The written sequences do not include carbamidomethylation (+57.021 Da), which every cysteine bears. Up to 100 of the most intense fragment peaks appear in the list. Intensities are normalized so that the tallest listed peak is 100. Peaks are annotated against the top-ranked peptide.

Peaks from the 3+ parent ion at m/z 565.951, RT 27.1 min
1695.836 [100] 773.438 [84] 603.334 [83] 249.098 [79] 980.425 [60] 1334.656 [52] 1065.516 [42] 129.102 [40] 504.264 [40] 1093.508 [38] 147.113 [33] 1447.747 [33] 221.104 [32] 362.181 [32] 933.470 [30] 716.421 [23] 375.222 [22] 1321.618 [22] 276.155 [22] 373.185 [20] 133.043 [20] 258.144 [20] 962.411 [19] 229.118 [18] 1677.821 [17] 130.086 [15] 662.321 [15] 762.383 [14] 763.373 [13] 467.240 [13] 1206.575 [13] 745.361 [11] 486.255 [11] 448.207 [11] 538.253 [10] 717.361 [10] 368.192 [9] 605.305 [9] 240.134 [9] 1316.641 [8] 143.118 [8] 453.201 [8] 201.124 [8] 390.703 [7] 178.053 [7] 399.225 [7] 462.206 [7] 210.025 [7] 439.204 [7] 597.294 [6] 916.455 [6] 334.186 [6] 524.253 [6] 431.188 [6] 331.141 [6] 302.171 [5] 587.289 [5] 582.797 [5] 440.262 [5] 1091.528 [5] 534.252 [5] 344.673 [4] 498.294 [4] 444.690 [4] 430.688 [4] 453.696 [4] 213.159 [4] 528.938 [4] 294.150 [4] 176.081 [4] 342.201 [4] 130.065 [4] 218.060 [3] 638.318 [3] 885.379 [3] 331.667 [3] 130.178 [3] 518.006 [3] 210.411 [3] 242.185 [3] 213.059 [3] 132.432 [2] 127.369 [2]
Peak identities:
147.113: y(1)
276.155: y(2)
375.222: y(3)
504.264: y(4)
603.334: y(5)
302.171: y(5)^2+
716.421: y(6)
773.438: y(7)
933.470: y(8)
467.240: y(8)^2+
1091.528: y(10)
1206.575: y(11)
1334.656: y(12)
1447.747: y(13)
528.938: y(14)^3+
249.098: b(2)
362.181: b(3)
605.305: b(5)
662.321: b(6)
331.667: b(6)^2+
763.373: b(7)
462.206: b(8)^2+
980.425: b(9)
1093.508: b(10)
1321.618: b(12)
129.102: y(1)-18
130.086: y(1)-17
258.144: y(2)-18
486.255: y(4)-18
916.455: y(8)-17
1316.641: y(12)-18
587.289: b(5)-18
294.150: b(5)-18^2+
745.361: b(7)-18
373.185: b(7)-18^2+
453.201: b(8)-18^2+
453.696: b(8)-17^2+
962.411: b(9)-18
538.253: b(10)-18^2+
221.104: a(2)
334.186: a(3)
1065.516: a(10)
1695.836: prec
201.124: internal VE-28
213.159: internal LV
218.060: internal CG
229.118: internal VE
242.185: internal LK
331.141: internal CGL
342.201: internal LVE
399.225: internal GLVE
133.043: immonium C(cam)
Proposed peptides:
#1 (pyro)-QHLKDGTCGLVEVEK	possible, 50%
#2 (pyro)-QHIKDGTCGLVEVEK	possible, 50%

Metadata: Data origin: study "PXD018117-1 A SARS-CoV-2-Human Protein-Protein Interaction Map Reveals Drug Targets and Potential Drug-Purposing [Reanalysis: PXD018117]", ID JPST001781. Affinity-purification mass spectrometry was used to map physical interactions between 26 SARS-CoV-2 proteins, used as baits, and human host proteins in cultured human cells, to find druggable host factors. Cleavage enzyme: trypsin. Instrument | Q Exactive Plus.